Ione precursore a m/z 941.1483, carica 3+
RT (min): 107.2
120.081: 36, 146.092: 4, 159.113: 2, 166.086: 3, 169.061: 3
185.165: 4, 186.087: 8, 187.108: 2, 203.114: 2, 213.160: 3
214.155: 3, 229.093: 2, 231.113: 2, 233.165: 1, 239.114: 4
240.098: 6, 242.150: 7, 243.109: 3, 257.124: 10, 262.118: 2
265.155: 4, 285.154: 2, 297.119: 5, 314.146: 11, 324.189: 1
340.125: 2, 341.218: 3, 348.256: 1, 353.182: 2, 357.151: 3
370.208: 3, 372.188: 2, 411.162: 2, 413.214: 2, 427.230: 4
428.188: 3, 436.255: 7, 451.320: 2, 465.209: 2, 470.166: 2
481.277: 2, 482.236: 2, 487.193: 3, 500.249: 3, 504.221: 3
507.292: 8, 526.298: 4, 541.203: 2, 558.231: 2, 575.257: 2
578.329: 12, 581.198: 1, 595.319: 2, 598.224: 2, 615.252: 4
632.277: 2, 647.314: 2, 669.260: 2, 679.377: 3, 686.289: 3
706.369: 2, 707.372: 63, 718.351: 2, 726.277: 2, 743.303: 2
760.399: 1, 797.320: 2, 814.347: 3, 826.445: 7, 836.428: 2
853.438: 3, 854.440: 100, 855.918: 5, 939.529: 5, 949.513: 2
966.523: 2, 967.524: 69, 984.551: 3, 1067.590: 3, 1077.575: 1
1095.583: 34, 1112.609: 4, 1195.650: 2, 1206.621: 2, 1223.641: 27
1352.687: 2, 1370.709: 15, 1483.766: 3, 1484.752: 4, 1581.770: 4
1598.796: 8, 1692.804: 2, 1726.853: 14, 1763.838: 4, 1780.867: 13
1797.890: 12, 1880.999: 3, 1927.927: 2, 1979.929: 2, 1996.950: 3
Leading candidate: (+304.21)-MAAEFIQQFNNQAFSVGQQLVF, confident
Chemical formula: C123[13C]7H194N30[15N]2O36S; Calculated monoisotopic mass: 2820.4230 Da; Precursor error: +0.0 ppm; Measured neutral mass: 2820.423 Da; Peptide ends: one end was not made by the enzyme; Order not fixed by the main ion series: F14-L20
Annotation: 166.086: y1; 265.155: y2; 436.255: b1; 507.292: b2; 578.329: b3; 707.372: b4; 854.440: b5; 967.524: b6; 1095.583: b7; 1223.641: b8; 1370.709: b9; 1484.752: b10; 1598.796: b11; 1726.853: b12; 1797.890: b13; 836.428: b5-18; 949.513: b6-18; 1077.575: b7-18; 1206.621: b8-17; 1352.687: b9-18; 1581.770: b11-17; 1780.867: b13-17; 1927.927: b14-17; 679.377: a4; 826.445: a5; 939.529: a6; 1067.590: a7; 1195.650: a8; 159.113: internal SV-28; 185.165: internal LV-28; 186.087: internal GQ; 187.108: internal SV; 213.160: internal LV; 214.155: internal IQ-28; 229.093: internal NN; 242.150: internal IQ; 243.109: internal NQ; 257.124: internal QQ; 262.118: internal FN; 285.154: internal VGQ; 314.146: internal NQA; 341.218: internal QLV; 357.151: internal NNQ; 370.208: internal IQQ; 372.188: internal SVGQ; 413.214: internal VGQQ; 427.230: internal GQQL; 428.188: internal NNQA; 504.221: internal QFNN; 120.081: imm(F)

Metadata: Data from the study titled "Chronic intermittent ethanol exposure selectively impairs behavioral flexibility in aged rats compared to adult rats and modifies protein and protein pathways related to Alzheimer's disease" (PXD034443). Organism: Rattus norvegicus. Sample conditions: material: hippocampus; time: young adult (8 weeks old at start); tmt mix: ethanol gavage and water gavage rats; fraction: 18. Peptides were produced with trypsin as the protease. Instrument for these spectra: Q Exactive HF.